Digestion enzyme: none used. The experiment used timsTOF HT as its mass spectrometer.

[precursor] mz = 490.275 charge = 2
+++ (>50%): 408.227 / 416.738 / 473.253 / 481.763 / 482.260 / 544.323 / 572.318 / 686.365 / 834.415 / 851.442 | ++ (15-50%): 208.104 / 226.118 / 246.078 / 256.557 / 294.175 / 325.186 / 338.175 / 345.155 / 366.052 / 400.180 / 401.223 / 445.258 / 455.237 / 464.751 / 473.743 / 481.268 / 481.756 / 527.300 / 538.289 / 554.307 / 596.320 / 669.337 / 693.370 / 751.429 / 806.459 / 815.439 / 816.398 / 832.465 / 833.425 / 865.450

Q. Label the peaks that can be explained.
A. y3 +NKF at 408.227, y5 +WV at 693.370, y7 +GT at 851.442, b4 at 473.253, b5 +V at 572.318, b6 +N at 686.365, y7-H2O at 833.425, y7-NH3 at 834.415, b4-H2O at 455.237, b5-H2O at 554.307, b6-NH3 at 669.337, a4 at 445.258, a5 at 544.323, precursor-H2O^2 at 481.268, precursor-NH3^2 at 481.756, internal GTW at 345.155

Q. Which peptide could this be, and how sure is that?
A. KGTWVNKF
Reliability: 99%

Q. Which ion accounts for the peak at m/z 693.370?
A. m/z 693.370 is identified as y5, representing the last 5 residues (WVNKF), charge 1+.

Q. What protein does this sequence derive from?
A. Heparin cofactor 2 (Serpind1, P49182), residues 275 to 282.

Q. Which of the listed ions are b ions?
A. b4, b5 and b6.